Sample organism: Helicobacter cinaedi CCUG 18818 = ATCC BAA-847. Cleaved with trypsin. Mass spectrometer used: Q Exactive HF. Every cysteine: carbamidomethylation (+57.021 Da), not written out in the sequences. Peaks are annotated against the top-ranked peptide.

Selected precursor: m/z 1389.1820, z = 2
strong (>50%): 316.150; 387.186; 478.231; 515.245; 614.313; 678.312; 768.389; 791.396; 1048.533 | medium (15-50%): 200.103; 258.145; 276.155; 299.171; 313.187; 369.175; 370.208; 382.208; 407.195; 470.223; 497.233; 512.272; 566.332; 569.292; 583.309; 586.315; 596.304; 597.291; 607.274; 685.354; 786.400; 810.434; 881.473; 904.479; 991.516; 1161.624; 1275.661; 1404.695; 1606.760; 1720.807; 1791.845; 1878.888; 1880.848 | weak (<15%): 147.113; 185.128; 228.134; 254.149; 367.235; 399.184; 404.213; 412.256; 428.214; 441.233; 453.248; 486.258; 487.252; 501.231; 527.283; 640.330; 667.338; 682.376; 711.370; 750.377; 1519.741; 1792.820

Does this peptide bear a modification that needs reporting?
Nope.

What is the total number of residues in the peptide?
Its length is 27 residues.

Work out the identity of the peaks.
* 147.113 = y1
* 185.128 = int. IA
* 200.103 = int. AQ
* 228.134 = int. QV
* 258.145 = y2-H2O
* 276.155 = y2
* 299.171 = int. AQV
* 313.187 = int. IAQ
* 316.150 = b3
* 369.175 = b4-H2O
* 370.208 = int. AQVA
* 387.186 = b4
* 407.195 = y3
* 412.256 = int. IAQV
* 428.214 = int. DIAQ
* 478.231 = y4
* 487.252 = a5
* 497.233 = b5-H2O
* 515.245 = b5
* 586.315 = a6
* 596.304 = b6-H2O
* 597.291 = b6-NH3
* 607.274 = y5
* 614.313 = b6
* 667.338 = b7-H2O
* 678.312 = y6
* 685.354 = b7
* 768.389 = b8-H2O
* 786.400 = b8
* 791.396 = y7
* 881.473 = b9-H2O
* 904.479 = y8
* 991.516 = y9
* 1048.533 = y10
* 1161.624 = y11
* 1275.661 = y12
* 1404.695 = y13
* 1519.741 = y14
* 1606.760 = y15
* 1720.807 = y16
* 1791.845 = y17
* 1878.888 = y18

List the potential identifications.
SDIAQVATISANSDENIGSLIAEAMEK (prob. 0.99)

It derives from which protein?
Chaperonin GroEL (groEL, A0AAI8QI73), residues 141 to 167.

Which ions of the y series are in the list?
y1, y2, y3, y4, y5, y6, y7, y8, y9, y10, y11, y12, y13, y14, y15, y16, y17 and y18.

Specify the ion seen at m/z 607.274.
The peak at m/z 607.274 is assigned to y5, which represents the last 5 residues (EAMEK), charge 1+.

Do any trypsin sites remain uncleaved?
No.